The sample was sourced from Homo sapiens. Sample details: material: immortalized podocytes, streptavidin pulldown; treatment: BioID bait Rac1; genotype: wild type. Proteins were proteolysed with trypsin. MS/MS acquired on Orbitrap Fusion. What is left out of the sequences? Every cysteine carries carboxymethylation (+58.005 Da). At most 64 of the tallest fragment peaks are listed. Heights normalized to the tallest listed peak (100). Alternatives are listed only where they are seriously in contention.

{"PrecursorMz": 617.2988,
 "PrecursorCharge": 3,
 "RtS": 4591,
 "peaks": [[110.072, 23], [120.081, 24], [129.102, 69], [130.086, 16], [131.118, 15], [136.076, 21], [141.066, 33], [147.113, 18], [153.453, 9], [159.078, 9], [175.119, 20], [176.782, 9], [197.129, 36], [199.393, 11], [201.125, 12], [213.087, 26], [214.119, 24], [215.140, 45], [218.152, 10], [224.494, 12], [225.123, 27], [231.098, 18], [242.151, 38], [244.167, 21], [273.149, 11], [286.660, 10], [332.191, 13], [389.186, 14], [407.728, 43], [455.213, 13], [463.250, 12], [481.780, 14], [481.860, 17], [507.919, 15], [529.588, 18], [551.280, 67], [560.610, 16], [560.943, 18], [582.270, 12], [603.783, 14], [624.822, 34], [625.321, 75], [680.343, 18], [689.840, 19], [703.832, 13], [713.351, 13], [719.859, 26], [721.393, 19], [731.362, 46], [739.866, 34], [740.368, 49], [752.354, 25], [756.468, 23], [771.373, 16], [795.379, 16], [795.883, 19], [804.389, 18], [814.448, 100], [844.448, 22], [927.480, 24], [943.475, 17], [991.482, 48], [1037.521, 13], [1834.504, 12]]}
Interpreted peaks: [(175.119, "y1 +R"), (814.448, "y7"), (407.728, "y7 2+"), (943.475, "y8 +E"), (551.280, "y10 2+ +GT"), (624.822, "y11 2+ +F"), (739.866, "y13 2+ +TE"), (804.389, "y14 2+ +E"), (463.250, "y8-H2O 2+"), (680.343, "y12-H2O 2+"), (731.362, "y13-NH3 2+"), (795.379, "y14-H2O 2+"), (795.883, "y14-NH3 2+"), (225.123, "b2-H2O"), (455.213, "b4-H2O"), (215.140, "a2"), (120.081, "imm F"), (740.368, "y13 2+ isotope")]
Assignment: ELETEFGTEPGKEVER (90%)
Mass error: +0.2 ppm
Backbone bonds with an ion: 7 of 15
Species: Homo sapiens
Order not shown by the fragments: E1-L2, T4-E5, G7-T8, P10-E15